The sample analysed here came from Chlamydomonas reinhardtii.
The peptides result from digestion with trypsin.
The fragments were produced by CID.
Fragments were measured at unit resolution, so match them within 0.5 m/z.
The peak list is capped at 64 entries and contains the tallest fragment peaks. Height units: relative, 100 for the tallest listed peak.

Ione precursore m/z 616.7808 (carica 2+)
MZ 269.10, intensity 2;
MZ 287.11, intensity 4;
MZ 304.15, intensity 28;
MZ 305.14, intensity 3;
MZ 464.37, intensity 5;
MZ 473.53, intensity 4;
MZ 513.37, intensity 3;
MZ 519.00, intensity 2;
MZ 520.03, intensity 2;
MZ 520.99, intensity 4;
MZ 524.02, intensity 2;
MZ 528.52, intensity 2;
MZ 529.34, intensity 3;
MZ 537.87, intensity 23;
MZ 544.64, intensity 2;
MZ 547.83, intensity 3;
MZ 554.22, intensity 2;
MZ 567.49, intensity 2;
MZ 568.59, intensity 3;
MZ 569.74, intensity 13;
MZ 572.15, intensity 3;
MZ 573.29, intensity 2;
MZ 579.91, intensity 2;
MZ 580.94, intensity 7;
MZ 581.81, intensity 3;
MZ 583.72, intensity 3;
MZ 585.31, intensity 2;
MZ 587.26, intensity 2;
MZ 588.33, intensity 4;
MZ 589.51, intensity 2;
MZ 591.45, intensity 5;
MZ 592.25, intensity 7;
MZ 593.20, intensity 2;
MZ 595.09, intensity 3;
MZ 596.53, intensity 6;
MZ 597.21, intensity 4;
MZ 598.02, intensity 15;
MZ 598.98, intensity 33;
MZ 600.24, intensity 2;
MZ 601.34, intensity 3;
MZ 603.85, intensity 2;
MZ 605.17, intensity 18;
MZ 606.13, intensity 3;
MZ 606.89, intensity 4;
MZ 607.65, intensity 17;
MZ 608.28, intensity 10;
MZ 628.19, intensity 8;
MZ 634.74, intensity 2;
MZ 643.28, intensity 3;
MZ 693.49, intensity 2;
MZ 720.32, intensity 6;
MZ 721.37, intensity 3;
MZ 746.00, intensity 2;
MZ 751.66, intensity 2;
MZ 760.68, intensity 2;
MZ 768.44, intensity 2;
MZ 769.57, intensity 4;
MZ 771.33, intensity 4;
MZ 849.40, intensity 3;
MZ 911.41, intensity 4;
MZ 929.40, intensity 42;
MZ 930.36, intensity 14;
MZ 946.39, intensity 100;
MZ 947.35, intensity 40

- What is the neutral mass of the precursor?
  Multiplying (m/z − 1.00728) by 2 gives a neutral mass of 1231.547 Da.

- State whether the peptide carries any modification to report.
  No, none.

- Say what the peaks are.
  y2 304.15 | y4 605.17 | y5 720.32 | y6 849.40 | y7 946.39 | y8^2 537.87 | b5 513.37 | b6 628.19 | b8 929.40 | y4-H2O 587.26 | y4-NH3 588.33 | b3-H2O 269.10 | b8-H2O 911.41 | precursor-H2O^2 607.65 | y4-NH3 iso1 589.51 | y4 iso1 606.13 | y5 iso1 721.37 | b8 iso1 930.36 | y7 iso1 947.35

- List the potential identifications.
  ASKPEDWDER
Estimated confidence: 99%

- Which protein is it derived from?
  Calreticulin (Q9STD3), residues 216 to 225.

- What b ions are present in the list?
  b5, b6 and b8.